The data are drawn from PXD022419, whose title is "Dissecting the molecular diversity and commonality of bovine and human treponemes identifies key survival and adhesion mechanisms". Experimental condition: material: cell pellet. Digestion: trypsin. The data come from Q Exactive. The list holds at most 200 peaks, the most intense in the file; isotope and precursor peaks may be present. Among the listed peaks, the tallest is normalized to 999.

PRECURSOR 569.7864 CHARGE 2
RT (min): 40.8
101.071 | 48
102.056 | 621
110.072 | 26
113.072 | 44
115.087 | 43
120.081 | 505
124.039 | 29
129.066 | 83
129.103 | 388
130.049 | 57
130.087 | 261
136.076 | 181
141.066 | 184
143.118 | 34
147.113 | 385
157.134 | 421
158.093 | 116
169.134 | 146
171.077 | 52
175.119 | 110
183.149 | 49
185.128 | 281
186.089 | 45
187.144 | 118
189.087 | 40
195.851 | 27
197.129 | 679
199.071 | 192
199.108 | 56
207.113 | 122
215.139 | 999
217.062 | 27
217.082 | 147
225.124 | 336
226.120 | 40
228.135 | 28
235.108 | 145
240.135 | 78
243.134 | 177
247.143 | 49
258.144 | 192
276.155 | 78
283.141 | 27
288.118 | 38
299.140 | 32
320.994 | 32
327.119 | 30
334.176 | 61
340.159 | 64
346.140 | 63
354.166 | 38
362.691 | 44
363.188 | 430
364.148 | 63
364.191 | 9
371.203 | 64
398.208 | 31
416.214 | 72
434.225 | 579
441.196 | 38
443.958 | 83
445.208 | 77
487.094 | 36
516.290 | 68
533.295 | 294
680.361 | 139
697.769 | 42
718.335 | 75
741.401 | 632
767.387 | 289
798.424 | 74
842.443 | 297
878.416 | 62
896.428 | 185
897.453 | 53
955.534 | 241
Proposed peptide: ELESFVASEK
Match confidence: 0.99
Lower-ranked matches: nothing close
Modifications: none; Chemical formula: C50H79N11O19; Theoretical neutral mass: 1137.5554 Da; Share of listed intensity explained: 58%; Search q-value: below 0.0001; Precursor neutral mass: 1137.558 Da
Fragment matches: 102.056 (a1); 120.081 (imm. F); 129.103 (y1-H2O); 130.087 (y1-NH3); 147.113 (y1); 189.087 (ES-CO internal); 199.071 (ES-H2O internal); 207.113 (SF-CO internal); 215.139 (a2); 217.082 (ES internal); 225.124 (b2-H2O); 235.108 (SF internal); 243.134 (b2); 247.143 (FV internal); 258.144 (y2-H2O); 276.155 (y2); 288.118 (ASE internal); 334.176 (SFV internal); 346.140 (ESF-H2O internal); 354.166 (b3-H2O); 363.188 (y3); 364.148 (ESF internal); 364.191 (y3 13C); 416.214 (y4-H2O); 434.225 (y4); 441.196 (b4-H2O); 533.295 (y5); 680.361 (y6); 767.387 (y7); 896.428 (y8)